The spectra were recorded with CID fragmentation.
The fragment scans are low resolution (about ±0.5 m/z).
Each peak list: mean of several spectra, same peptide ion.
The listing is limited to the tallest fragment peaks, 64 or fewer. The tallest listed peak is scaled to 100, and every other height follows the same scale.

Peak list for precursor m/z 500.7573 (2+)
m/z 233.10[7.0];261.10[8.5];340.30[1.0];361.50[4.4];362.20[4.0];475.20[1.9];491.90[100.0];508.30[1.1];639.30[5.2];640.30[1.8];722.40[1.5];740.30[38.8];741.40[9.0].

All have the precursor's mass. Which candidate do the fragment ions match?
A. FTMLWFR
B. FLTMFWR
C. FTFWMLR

Candidate B.

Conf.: very strong
Fragment ions:
| m/z | ion |
|---|---|
| 233.10 | a2 |
| 261.10 | b2 |
| 362.20 | b3 |
| 475.20 | b4-H2O |
| 491.90 | precursor-H2O²⁺ |
| 508.30 | y3 |
| 639.30 | y4 |
| 640.30 | b5 |
| 722.40 | y5-H2O |
| 740.30 | y5 |
| 741.40 | y5 M+1 |